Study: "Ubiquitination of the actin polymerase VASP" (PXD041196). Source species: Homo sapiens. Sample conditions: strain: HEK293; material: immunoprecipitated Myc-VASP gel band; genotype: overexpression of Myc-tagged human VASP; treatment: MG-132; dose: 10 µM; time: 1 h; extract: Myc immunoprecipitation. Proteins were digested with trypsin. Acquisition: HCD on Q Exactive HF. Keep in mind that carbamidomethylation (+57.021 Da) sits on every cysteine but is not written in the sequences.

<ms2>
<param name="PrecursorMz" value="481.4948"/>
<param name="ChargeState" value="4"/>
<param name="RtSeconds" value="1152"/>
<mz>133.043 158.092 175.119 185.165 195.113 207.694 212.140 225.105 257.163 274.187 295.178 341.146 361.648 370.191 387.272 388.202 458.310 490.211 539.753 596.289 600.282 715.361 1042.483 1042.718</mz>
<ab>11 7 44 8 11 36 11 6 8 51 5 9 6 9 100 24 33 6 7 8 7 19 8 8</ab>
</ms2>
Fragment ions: 175.119 (y1 +R), 274.187 (y2 +V), 387.272 (y3 +I), 458.310 (y4 +A), 388.202 (b3 +KMQ), 490.211 (b8++), 539.753 (b9++ +V), 596.289 (b10++ +I), 158.092 (y1-NH3), 257.163 (y2-NH3), 715.361 (y6-NH3), 370.191 (b3-H2O), 133.043 (imm C(cam))
Peptide matches:
* KMQPDQQVVINCAIVR with an aluminium ion in place of three protons (+23.958 Da); the site is not settled: good
Taxon: Homo sapiens